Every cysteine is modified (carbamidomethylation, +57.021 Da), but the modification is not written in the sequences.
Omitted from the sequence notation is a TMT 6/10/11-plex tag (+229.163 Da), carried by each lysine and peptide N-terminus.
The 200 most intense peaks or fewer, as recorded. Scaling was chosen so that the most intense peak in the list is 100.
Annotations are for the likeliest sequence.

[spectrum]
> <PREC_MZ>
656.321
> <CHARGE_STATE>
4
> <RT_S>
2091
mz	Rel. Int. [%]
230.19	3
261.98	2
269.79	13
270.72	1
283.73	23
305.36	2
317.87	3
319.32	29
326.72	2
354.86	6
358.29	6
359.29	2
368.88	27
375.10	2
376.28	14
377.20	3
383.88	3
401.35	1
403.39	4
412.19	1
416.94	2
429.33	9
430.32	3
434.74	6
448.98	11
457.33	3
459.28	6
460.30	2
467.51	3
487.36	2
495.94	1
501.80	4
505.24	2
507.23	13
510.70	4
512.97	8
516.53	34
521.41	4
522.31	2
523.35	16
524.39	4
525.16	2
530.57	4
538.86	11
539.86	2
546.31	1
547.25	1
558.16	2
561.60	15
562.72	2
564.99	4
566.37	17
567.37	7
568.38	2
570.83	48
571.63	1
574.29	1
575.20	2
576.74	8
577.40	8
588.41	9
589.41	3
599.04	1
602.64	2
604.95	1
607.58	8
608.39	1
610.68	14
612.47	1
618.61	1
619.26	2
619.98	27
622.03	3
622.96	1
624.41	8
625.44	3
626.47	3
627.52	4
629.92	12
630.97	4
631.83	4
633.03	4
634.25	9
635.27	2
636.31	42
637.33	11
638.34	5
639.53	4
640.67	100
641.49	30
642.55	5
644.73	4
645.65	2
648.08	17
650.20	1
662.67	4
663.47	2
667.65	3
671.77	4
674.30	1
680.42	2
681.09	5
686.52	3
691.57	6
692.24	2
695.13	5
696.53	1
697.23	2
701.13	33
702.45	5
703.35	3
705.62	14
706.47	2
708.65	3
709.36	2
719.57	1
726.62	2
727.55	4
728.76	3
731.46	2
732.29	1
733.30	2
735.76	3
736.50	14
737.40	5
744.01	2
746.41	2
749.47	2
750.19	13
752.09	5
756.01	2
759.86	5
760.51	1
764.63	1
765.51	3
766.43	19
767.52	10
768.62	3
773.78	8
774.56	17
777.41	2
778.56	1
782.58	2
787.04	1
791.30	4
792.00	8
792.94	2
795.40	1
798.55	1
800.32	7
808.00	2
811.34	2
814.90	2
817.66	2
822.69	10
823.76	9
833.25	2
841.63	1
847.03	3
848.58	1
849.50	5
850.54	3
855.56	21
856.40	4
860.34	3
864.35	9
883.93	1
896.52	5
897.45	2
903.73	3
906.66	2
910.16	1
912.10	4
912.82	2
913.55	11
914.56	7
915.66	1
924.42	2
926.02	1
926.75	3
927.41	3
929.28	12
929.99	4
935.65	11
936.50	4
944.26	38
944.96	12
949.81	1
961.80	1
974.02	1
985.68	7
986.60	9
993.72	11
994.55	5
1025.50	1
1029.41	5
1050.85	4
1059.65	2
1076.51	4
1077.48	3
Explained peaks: 283.73 [b3++], 319.32 [b4++], 368.88 [b5++], 376.28 [y1], 377.20 [y1 isotope], 429.33 [b2], 430.32 [b2 isotope], 448.98 [b6++], 512.97 [b7++], 516.53 [b11+++], 523.35 [y2], 524.39 [y2 isotope], 538.86 [y6++], 566.37 [b3], 567.37 [b3 isotope], 570.83 [b12+++], 619.98 [b13+++], 629.92 [y12+++], 701.13 [b15+++], 705.62 [b10++], 736.50 [b5], 737.40 [b5 isotope], 766.43 [y4], 767.52 [y4 isotope], 855.56 [b12++], 913.55 [y5], 914.56 [y5 isotope], 929.28 [b13++], 944.26 [y12++], 993.72 [y13++], 1076.51 [y6], 1077.48 [y6 isotope]
Candidates: {"QAHAVCQQEQHYFNEM(ox)K": "almost certain, 99%"}
Modifications: oxidation on M16
Formula: C107[13C]8H174N30[15N]2O34S2
Monoisotopic mass: 2621.2521 Da
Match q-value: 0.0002
Protein: A-kinase anchor protein 9 (AKAP9, Q99996)

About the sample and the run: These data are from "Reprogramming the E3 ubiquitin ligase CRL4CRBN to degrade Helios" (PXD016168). Sample: Homo sapiens. Peptides were generated by digestion with trypsin. The fragmentation method was CID, and the measurements were made on Orbitrap Fusion Lumos. Low-resolution MS/MS; allow 0.5 m/z on fragment masses.